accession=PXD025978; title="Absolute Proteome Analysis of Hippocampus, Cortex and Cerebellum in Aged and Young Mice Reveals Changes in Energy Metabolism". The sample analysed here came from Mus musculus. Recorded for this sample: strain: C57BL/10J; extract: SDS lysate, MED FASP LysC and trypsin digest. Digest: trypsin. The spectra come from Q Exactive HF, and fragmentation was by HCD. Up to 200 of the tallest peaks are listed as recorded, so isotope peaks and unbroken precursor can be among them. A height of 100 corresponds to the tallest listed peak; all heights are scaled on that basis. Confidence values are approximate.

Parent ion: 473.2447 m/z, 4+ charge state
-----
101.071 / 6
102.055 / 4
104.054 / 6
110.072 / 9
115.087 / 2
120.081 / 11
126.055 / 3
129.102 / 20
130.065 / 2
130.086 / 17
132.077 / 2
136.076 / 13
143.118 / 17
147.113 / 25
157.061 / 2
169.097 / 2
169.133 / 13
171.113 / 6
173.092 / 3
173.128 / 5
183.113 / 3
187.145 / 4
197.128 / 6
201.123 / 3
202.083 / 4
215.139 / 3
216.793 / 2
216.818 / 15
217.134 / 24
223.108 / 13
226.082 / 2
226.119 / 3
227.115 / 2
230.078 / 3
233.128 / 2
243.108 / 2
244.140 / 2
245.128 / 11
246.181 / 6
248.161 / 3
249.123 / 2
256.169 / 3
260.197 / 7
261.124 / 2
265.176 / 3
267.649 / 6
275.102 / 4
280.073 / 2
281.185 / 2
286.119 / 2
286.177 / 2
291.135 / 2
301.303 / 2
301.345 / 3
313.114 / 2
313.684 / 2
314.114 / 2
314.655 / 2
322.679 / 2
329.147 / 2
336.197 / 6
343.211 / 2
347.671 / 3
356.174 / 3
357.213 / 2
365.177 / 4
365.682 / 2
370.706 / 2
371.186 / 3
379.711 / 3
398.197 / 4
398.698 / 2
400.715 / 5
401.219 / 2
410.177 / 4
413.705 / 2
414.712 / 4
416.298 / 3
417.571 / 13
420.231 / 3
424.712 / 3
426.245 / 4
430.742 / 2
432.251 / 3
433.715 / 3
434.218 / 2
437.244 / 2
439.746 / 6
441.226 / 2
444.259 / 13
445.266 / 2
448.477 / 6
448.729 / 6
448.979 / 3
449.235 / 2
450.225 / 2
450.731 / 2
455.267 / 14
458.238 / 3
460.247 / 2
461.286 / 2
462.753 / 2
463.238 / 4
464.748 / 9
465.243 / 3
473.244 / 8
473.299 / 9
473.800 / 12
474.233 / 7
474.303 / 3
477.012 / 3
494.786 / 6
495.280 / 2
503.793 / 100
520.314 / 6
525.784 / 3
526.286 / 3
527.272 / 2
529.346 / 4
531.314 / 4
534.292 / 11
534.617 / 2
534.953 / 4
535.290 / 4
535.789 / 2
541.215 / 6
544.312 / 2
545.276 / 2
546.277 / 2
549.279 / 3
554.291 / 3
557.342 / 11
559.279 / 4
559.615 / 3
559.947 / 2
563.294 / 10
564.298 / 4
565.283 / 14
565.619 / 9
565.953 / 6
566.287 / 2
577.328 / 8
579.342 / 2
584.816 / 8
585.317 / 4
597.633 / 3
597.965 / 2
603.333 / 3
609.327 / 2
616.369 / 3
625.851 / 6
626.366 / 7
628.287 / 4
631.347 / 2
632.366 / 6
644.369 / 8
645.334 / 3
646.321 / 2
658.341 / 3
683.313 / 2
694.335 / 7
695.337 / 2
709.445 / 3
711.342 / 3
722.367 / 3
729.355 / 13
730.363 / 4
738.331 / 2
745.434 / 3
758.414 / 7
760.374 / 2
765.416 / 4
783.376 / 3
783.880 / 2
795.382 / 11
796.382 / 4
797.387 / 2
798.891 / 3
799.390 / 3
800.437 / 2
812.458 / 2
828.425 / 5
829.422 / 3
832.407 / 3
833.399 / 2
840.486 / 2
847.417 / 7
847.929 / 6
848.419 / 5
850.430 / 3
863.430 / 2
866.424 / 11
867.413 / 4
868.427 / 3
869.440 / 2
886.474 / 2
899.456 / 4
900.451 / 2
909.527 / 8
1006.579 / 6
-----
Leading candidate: VPPATRSDTVATMMREK
Reliability: 99%
Calculated monoisotopic mass: 1888.9499 Da | Precursor mass error: -0.1 ppm | Observed mass: 1888.950 Da | Residues whose order the peaks leave open: A4-T9, R15-E16
Fragment assignments:
immonium E 102.055
immonium M 104.054
y1-H2O 129.102
y1-NH3 130.086
y1 147.113
a2 169.133
b2 197.128
y5++ 347.671
y6++ 398.197
y6++ 13C 398.698
y7-H2O++ 424.712
internal PATR 426.245
y3 432.251
y7++ 433.715
y7++ 13C 434.218
y16++++ 448.477
y16++++ 13C 448.729
y16++++ 13C2 448.979
y16++++ 13C3 449.235
b9++ 463.238
parent++++ 473.244
y4-H2O 545.276
y4-NH3 546.277
y4 563.294
y4 13C 564.298
y15+++ 565.283
y15+++ 13C 565.619
y15+++ 13C2 565.953
y15+++ 13C3 566.287
y16+++ 597.633
y16+++ 13C 597.965
y5 694.335
y5 13C 695.337
y6 795.382
y6 13C 796.382
y6 13C2 797.387
y14++ 798.891
y14++ 13C 799.390
y15++ 847.417
b16-H2O++ 863.430
y7 866.424